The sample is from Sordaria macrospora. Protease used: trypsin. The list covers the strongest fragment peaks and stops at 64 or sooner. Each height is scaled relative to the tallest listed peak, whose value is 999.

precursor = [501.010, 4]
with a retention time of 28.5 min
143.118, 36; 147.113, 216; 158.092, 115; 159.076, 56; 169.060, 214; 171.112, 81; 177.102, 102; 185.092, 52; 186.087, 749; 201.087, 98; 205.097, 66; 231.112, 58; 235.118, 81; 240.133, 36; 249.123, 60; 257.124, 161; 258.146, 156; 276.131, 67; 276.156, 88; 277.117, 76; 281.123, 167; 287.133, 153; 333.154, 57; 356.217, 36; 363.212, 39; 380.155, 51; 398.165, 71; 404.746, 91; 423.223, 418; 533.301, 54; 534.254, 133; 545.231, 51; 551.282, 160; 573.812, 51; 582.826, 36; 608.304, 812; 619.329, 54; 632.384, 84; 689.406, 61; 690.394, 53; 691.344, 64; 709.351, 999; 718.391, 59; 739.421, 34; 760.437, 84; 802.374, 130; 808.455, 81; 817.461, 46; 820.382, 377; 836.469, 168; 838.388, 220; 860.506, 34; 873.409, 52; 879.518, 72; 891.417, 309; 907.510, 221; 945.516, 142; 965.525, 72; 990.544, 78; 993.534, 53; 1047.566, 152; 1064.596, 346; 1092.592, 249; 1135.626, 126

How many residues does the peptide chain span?
Number of residues: 19.

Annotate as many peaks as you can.
- y1 +K, 147.113
- y2 +E, 276.156
- y3 +F, 423.223
- y4 +Q, 551.282
- y5 +G, 608.304
- y6 +T, 709.351
- y7 +E, 838.388
- b2 +AN, 186.087
- b3 +A, 257.124
- b6 +PHK, 619.329
- b7 +V, 718.391
- b8 +V, 817.461
- b10 +AG, 945.516
- b11 +F, 1092.592
- y2-H2O, 258.146
- y4-NH3, 534.254
- y6-H2O, 691.344
- y7-H2O, 820.382
- y8-H2O, 891.417
- b2-NH3, 169.060
- a2, 158.092
- a11, 1064.596
- VA-CO internal, 143.118
- TG internal, 159.076
- VA internal, 171.112
- GF-CO internal, 177.102
- AE internal, 201.087
- GF internal, 205.097
- PH internal, 235.118
- FE-CO internal, 249.123
- FE internal, 277.117
- TGQ internal, 287.133
- GQF internal, 333.154
- PHK internal, 363.212
- PHKVVA internal, 632.384

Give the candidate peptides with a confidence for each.
ANAPHKVVAGFAETGQFEK, probability 99%

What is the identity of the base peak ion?
It is y6 at m/z 709.351: the last 6 residues (TGQFEK), charge 1+.

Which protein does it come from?
Clathrin heavy chain (SMACR_05963, A0A8S8ZQY1), residues 485 to 503.

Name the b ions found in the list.
b2, b3, b6, b7, b8, b10 and b11.

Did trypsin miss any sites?
1 missed: after K6.